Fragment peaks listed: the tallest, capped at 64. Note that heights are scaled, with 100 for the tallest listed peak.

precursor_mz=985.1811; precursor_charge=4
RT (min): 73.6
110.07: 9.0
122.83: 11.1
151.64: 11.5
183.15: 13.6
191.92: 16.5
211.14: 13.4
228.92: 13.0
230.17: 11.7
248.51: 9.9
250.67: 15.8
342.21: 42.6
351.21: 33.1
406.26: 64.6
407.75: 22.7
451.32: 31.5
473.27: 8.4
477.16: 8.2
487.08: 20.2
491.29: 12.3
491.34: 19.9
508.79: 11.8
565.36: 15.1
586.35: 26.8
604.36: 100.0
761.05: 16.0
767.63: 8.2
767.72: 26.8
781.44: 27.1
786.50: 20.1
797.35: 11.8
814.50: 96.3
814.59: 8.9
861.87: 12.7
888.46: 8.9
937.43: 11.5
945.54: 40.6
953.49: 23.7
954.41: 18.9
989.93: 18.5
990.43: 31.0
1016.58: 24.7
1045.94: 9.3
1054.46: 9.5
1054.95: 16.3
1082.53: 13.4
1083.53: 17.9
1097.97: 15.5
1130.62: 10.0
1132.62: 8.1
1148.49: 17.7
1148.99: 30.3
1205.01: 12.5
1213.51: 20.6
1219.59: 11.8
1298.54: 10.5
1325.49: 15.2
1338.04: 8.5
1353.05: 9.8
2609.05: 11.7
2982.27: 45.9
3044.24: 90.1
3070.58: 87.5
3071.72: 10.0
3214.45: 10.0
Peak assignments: 451.32 is y1 +K(+304.21); 565.36 is y2 +N; 781.44 is y4 +SE; 953.49 is y6 +GD; 1082.53 is y7 +E; 1219.59 is y8 +H; 954.41 is y14^2+; 989.93 is y15^2+ +A; 1054.46 is y16^2+ +E; 1097.97 is y17^2+ +S; 1148.49 is y18^2+ +T; 406.26 is b1 +(+304.21)-T; 604.36 is b3 +PT; 814.50 is b5 +PL; 945.54 is b6 +M; 1016.58 is b7 +A; 1130.62 is b8 +N; 1045.94 is y16-17^2+; 586.35 is b3-18; 786.50 is a5; 183.15 is int(PL-28); 211.14 is int(PL); 110.07 is Imm-H; 990.43 is y15^2+ iso1; 1083.53 is y7 iso1; 1148.99 is y18^2+ iso1
What it could be:
  (+304.21)-TPTPLMANDS(+79.97)TETSEAGEEEEDHEGDSENK(+304.21) (confidence 0.75)
  (+304.21)-TPTPLMANDST(+79.97)ETSEAGEEEEDHEGDSENK(+304.21) (confidence 0.20)
Localization is not certain.

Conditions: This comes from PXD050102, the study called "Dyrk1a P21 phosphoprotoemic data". Organism of origin: Mus musculus. Sample details: material: whole brain; time: postnatal day 21; extract: phosphopeptide immunoaffinity enrichment. The proteins underwent trypsin digestion. Note that the data were acquired on Orbitrap Fusion with HCD fragmentation.